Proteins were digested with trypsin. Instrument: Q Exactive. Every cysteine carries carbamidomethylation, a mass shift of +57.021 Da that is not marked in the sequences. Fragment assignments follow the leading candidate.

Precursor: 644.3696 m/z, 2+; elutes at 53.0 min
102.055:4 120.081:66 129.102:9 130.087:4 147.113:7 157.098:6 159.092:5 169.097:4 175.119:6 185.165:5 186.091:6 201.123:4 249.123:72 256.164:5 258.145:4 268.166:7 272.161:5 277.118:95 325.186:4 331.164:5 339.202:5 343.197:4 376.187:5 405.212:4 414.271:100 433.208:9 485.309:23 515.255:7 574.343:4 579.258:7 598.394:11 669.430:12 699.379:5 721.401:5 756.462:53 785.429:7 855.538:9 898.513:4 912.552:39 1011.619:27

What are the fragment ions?
y1 +K	147.11
y4 +PGL	414.27
y5 +A	485.31
y6 +L	598.39
y7 +A	669.43
y8 +S	756.46
y9 +V	855.54
y10 +G	912.55
y11 +V	1011.62
b2 +FE	277.12
b3 +V	376.19
b4 +G	433.21
y1-H2O	129.10
y1-NH3	130.09
a2	249.12
a4	405.21
int. VG	157.10
int. AP	169.10
int. VGV	256.16
int. VSA	258.15
int. PGL	268.17
int. SAL	272.16
int. LAPG	339.20
int. VGVS	343.20
immonium E	102.06
immonium F	120.08

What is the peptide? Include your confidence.
FEVGVSALAPGLK (99%)

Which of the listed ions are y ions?
y1, y4, y5, y6, y7, y8, y9, y10 and y11.